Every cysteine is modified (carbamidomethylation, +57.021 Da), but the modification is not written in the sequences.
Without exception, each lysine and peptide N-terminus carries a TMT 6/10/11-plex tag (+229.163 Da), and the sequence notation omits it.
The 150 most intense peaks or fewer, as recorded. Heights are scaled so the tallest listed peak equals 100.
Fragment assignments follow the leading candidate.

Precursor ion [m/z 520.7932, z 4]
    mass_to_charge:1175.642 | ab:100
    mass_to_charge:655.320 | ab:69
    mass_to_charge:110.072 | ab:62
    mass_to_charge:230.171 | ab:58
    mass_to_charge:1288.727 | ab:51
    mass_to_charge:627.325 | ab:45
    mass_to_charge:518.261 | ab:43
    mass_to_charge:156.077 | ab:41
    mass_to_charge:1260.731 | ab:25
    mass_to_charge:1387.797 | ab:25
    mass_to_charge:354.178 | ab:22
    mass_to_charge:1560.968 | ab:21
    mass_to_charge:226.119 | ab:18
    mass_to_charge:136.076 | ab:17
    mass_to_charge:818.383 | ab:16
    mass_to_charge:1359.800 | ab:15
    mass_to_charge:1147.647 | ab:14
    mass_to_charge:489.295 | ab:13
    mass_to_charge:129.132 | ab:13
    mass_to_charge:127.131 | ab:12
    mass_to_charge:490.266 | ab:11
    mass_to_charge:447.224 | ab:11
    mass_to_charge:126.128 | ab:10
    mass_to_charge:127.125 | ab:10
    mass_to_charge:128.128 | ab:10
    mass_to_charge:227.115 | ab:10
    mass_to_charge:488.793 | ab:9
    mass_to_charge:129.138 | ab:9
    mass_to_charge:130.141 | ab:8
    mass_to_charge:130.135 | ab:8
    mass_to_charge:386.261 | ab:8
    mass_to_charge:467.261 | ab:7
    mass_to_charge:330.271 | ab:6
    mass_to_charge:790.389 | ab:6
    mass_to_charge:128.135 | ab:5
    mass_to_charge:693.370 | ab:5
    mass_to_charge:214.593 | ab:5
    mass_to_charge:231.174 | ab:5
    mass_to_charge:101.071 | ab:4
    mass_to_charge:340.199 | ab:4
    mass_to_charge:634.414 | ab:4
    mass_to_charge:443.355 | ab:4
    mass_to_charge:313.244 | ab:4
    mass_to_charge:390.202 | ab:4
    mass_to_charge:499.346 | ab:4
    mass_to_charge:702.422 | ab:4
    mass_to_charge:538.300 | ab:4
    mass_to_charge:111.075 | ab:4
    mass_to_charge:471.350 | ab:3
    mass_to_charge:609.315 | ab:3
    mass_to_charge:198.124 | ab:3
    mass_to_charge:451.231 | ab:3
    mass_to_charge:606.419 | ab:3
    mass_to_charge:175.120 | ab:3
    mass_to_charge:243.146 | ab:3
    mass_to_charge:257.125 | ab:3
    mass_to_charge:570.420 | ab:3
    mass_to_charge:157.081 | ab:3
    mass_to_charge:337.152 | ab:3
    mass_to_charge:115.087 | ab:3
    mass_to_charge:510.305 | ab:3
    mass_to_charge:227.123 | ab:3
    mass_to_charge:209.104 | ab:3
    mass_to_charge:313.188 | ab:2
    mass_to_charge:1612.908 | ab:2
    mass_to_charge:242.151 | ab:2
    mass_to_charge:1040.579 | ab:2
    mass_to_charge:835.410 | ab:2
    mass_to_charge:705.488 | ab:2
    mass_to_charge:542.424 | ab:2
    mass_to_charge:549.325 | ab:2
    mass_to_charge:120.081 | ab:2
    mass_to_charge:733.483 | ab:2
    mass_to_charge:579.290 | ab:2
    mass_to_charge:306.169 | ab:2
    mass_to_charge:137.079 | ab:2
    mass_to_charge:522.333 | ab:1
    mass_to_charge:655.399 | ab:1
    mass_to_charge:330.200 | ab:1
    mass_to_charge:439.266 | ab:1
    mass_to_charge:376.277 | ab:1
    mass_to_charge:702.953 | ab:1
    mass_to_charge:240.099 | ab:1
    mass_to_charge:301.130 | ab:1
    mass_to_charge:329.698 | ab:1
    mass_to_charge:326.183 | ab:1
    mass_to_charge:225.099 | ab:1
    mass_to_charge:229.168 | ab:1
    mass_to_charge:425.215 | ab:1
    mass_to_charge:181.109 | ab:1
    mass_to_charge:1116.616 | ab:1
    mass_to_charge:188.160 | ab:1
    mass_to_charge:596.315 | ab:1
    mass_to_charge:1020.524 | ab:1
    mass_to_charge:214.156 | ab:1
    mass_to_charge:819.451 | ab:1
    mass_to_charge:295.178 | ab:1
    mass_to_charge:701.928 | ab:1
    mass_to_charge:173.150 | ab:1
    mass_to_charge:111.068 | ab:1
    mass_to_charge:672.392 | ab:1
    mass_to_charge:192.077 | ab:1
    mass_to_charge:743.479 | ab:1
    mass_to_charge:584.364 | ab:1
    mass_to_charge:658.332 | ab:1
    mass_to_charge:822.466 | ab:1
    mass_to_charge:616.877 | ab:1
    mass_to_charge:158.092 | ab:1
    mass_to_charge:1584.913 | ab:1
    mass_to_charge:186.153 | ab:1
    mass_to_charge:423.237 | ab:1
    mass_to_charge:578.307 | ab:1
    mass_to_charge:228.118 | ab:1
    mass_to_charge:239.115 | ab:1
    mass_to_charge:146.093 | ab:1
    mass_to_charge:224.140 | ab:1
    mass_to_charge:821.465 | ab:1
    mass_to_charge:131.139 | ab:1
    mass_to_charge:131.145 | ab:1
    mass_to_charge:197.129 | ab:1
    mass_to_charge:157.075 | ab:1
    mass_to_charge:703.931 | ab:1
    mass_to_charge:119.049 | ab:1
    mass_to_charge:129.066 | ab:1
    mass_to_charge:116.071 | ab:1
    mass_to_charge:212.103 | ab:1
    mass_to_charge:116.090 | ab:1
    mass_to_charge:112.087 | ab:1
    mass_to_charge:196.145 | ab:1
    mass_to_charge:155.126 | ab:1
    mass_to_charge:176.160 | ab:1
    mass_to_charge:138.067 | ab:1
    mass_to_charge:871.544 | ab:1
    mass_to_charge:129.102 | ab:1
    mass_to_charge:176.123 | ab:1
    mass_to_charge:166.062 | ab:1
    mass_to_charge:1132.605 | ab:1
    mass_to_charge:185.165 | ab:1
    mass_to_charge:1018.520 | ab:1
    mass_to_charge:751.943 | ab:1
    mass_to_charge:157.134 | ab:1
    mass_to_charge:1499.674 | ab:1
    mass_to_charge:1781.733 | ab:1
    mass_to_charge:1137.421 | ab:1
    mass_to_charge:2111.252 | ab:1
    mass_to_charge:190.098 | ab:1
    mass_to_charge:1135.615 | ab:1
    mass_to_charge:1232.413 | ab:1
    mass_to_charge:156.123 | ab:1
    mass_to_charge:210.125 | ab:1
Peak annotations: y1 156.08, y2 227.12, y3 340.20, y5 596.32, y6 693.37, b1 390.20, b2 447.22, b3 518.26, b4 655.32, b5 818.38, b6 1175.64, b7 1288.73, b8 1387.80, b10 1612.91, y1-H2O 138.07, y2-H2O 209.10, y4-NH3 451.23, y4-NH3++ 226.12, y5-NH3 579.29, a3 490.27, a4 627.33, a5 790.39, a6 1147.65, a7 1260.73, a8 1359.80, a10 1584.91, p++ 1040.58, internal GA 129.07, internal VP 197.13, internal QL-CO 214.16, internal QL 242.15, internal QQ 257.13, internal HY 301.13, internal QLA 313.19, internal PQQ 354.18, internal KL-CO 443.36, internal PQQL 467.26, internal KL 471.35, internal PQQLA 538.30, internal KLV 570.42, internal YKL 634.41, internal YKLV 733.48, imm(Q) 101.07, imm(H) 110.07, imm(Y) 136.08, whole tag 230.17, reporter ion 126.13, reporter ion 127.13, reporter ion 127.13, reporter ion 128.13, reporter ion 128.14, reporter ion 129.13, reporter ion 129.14, reporter ion 130.14, reporter ion 130.14, reporter ion 131.14, reporter ion 131.15, imm(H) 13C 111.08, imm(Y) 13C 137.08, y1 13C 157.08, y2 13C 228.12, whole tag 13C 231.17
Proposed peptides: {"CGAHYKLVPQQLAH": "99%"}
Mods: only the fixed ones | Bonds covered: 13 of 13 | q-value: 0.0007 | Source protein: Cytochrome c oxidase subunit 5B, mitochondrial (COX5B, P10606) | Species: Homo sapiens

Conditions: The material is from Homo sapiens. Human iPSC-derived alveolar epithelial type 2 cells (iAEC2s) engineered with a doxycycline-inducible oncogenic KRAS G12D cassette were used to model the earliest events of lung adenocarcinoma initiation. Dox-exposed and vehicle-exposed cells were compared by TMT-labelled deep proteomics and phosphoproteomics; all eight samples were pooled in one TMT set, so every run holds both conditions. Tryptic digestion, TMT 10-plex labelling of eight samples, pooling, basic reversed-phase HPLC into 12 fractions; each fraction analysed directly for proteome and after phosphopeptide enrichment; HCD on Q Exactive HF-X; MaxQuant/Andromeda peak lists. Recorded for this sample: strain: iPSC line with NKX2-1 GFP and SFTPC tdTomato reporters; material: iPSC-derived alveolar epithelial type 2 cells; genotype: doxycycline-inducible KRAS G12D in AAVS1; extract: whole proteome; tmt mix: doxycycline vs vehicle. The protein sample was treated with trypsin for digestion. The experiment used Q Exactive HF-X as its mass spectrometer. Fragments with a clear isotope pattern were recalculated as singly charged ions.